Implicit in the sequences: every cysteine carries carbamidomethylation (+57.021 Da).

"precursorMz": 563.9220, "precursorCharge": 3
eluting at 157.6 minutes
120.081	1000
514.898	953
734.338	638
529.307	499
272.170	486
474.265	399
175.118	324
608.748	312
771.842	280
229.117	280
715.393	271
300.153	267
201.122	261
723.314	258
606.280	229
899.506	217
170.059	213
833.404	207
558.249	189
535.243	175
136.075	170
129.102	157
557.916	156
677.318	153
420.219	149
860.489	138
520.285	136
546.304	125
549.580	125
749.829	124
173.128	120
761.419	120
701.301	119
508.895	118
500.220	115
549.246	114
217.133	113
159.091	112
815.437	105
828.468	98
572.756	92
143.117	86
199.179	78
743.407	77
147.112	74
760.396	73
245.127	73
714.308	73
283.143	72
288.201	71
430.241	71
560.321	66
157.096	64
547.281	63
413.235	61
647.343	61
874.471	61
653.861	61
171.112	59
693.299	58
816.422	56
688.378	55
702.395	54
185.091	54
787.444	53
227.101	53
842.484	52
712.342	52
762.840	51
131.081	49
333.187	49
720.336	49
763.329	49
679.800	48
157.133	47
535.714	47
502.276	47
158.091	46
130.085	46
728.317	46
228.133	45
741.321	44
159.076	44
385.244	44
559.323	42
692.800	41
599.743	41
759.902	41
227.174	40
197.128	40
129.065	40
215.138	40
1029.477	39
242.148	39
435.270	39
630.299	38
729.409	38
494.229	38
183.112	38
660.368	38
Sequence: FPSFSQGLAQDPTTR with a calcium ion in place of two protons (+37.947 Da) (unlocalised), probability 40%; or anything else, probability 60%
Measured neutral mass: 1688.744 Da
Interpreted peaks: [(120.08, "F immonium"), (158.09, "y1-NH3"), (175.12, "y1"), (217.13, "a2"), (242.15, "internal-GLA"), (245.13, "b2"), (300.15, "internal-PTT"), (474.27, "y4"), (514.90, "y14+++"), (557.92, "prec-H2O+++"), (558.25, "prec-NH3+++"), (679.80, "y12++"), (714.31, "y13-H2O++"), (723.31, "y13++"), (762.84, "y14-H2O++"), (763.33, "y14-NH3++"), (771.84, "y14++")]

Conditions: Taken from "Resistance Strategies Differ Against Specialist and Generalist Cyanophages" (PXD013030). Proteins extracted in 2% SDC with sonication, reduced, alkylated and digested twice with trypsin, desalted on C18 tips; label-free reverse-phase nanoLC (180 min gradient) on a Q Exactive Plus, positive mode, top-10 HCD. Recorded for this sample: organism: Synechococcus; treatment: cyanophage infection. Digest: trypsin. Fragmentation = HCD.